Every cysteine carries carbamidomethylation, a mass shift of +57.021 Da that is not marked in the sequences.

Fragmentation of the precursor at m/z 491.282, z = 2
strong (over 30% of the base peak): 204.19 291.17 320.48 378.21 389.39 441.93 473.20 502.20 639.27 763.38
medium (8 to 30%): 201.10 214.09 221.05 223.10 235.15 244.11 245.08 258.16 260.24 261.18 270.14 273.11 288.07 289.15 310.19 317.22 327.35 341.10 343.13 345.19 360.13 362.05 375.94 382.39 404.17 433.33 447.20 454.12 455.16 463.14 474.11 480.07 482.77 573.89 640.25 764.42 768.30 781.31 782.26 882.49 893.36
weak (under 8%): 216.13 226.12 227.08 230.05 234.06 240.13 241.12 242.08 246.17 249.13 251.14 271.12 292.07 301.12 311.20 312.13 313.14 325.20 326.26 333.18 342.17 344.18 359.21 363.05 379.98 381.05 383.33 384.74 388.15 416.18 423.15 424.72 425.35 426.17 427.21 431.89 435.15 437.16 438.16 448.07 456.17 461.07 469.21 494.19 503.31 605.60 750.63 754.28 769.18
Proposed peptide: VNEHITIR
Probability correct: 0.90
Mods: none
Elemental formula: C42H72N14O13
Share of listed intensity explained: 21%
Protein match: Putative ribosomal N-acetyltransferase YdaF (ydaF, P96579)
Protein positions: 6-13
Peak assignments:
b(2) 214.09
y(2)-H2O 270.14
y(2) 288.07
y(5)^2 320.48
b(3) 343.13
y(7)^2 441.93
b(4)-NH3 463.14
b(4) 480.07
y(4) 502.20
y(4) 13C 503.31
y(5) 639.27
y(5) 13C 640.25
y(6) 768.30
y(6) 13C 769.18
y(7) 882.49

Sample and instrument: The biological material was derived from Bacillus subtilis subsp. subtilis NCIB 3610 = ATCC 6051 = DSM 10. Experimental condition: strain: NCIB 3610; material: pellicle biofilm cells; time: 32 h. Protein cleavage by trypsin. Tandem mass spectra were obtained by HCD. Fragment m/z values are accurate only to about 0.5.